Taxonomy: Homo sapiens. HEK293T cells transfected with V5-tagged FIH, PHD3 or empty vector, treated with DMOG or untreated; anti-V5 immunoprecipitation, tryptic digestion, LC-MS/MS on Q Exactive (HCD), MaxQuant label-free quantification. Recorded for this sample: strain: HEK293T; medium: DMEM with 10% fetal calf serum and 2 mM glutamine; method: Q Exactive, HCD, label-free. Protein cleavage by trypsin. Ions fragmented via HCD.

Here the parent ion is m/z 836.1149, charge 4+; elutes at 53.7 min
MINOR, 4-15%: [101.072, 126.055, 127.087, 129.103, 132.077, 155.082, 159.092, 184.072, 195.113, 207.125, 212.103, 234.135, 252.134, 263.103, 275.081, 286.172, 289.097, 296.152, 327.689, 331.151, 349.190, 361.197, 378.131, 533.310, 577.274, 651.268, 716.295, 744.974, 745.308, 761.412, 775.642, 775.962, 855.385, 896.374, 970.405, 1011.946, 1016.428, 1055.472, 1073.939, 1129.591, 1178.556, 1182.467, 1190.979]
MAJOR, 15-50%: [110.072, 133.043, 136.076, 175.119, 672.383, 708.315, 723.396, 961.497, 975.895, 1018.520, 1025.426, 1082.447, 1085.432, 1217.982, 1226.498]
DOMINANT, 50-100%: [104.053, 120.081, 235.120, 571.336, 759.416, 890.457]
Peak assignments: {"imm M": 104.053, "imm H": 110.072, "imm F": 120.081, "imm C(cam)": 133.043, "imm W": 159.092, "y1+": 175.119, "a2+": 207.125, "int(PN)": 212.103, "b2+": 235.120, "int(FD)": 263.103, "int(NC(+57.02))": 275.081, "y4++": 286.172, "int(C(+57.02)GA)": 289.097, "y5-H2O++": 327.689, "b3-H2O+": 331.151, "y2+": 361.197, "int(FDD)": 378.131, "y4+": 571.336, "b5+": 577.274, "b11-H2O++": 651.268, "y5+": 672.383, "b6+": 708.315, "y6+": 759.416, "b7+": 855.385, "y7+": 890.457, "y8+": 961.497, "b8+": 970.405, "b16++": 975.895, "y17++": 1011.946, "b17-H2O++": 1016.428, "y9+": 1018.520, "b17++": 1025.426, "y18++": 1055.472, "b18-NH3++": 1073.939, "b18++": 1082.447, "b9+": 1085.432, "y10+": 1178.556, "b20-NH3++": 1182.467, "b20++": 1190.979, "b21-NH3++": 1217.982, "b21++": 1226.498}
Top candidate: HPNLDMFDDFSEGREC(+57.02)VNC(+57.02)GAMSTPLWR [99%]
Modifications: carbamidomethylation on C16 and carbamidomethylation on C19 | Theoretical neutral mass: 3340.4158 Da | Error: +4.4 ppm | Explained intensity: 80% | Bond coverage: 19 of 27 | From protein: Transcription factor GATA-4 (GATA4, P43694) | Residues: 202-229 | Order not shown by the fragments: H1-P2, N3-D5, E12-C16, P25-L26